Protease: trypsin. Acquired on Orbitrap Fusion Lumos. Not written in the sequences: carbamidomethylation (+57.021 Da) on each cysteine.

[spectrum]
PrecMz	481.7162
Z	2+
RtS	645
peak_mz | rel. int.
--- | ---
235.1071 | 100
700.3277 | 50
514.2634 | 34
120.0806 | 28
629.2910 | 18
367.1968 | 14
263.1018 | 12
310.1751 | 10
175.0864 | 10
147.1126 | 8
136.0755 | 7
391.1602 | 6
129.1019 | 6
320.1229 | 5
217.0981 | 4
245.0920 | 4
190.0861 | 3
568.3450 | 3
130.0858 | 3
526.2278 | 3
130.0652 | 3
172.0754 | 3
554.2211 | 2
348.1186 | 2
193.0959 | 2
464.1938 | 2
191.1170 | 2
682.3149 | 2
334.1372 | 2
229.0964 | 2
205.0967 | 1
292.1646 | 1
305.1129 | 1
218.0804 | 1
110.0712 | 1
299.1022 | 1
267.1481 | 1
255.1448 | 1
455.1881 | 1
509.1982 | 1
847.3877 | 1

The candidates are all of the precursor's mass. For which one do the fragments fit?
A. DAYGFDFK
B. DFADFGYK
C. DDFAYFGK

DFADFGYK (B).

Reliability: 0.99
Fragment annotation:
immonium F 120.0806
y1-H2O 129.1019
y1-NH3 130.0858
immonium Y 136.0755
y1 147.1126
int(FG) 205.0967
a2 235.1071
b2-H2O 245.0920
b2 263.1018
y2-H2O 292.1646
y2 310.1751
int(DFG) 320.1229
b3 334.1372
y3 367.1968
int(ADFG) 391.1602
y4 514.2634
y5 629.2910
y6-H2O 682.3149
y6 700.3277
y7 847.3877